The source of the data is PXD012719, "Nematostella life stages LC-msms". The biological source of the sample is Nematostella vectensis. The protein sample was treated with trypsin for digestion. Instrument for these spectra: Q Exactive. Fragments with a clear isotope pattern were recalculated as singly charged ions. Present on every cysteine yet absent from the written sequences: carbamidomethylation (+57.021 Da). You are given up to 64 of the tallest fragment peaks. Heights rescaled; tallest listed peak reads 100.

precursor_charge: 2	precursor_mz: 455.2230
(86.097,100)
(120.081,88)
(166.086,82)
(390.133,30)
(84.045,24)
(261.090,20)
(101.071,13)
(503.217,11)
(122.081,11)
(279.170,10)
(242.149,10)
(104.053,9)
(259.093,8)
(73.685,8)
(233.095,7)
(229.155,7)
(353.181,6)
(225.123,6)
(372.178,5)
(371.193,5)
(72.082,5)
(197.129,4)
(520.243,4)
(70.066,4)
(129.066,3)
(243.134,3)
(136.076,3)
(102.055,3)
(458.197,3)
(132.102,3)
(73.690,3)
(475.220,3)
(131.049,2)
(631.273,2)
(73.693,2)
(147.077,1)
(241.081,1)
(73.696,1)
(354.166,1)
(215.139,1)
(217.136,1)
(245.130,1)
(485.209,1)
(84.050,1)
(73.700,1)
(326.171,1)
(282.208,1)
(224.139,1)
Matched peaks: 166.086 (y1 +F), 279.170 (y2 +L), 261.090 (b2 +ME), 390.133 (b3 +E), 503.217 (b4 +L), 631.273 (b5 +Q), 485.209 (b4-H2O), 233.095 (a2), 475.220 (a4), 215.139 (int(EL-CO)), 225.123 (int(EL-H2O)), 241.081 (int(EE-H2O)), 242.149 (int(LQ)), 243.134 (int(EL)), 259.093 (int(EE)), 353.181 (int(ELQ-H2O)), 354.166 (int(EEL-H2O)), 371.193 (int(ELQ)), 372.178 (int(EEL)), 84.045 (Imm-E-H2O), 86.097 (Imm-L/I), 101.071 (Imm-Q), 102.055 (Imm-E), 104.053 (Imm-M), 120.081 (Imm-F)
Peptide: MEELQLF (probable)
Modifications: none
Molecular formula: C41H64N8O13S
Calculated mass: 908.4314 Da
Intensity explained: 86%
Bonds covered: 5 of 6
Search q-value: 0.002
Protein match: vesicle-fusing ATPase (NEMVEDRAFT_v1g190325, A7SJ61)
Location: 41-47
Protein's organism: Nematostella vectensis
Specificity: one end was not made by the enzyme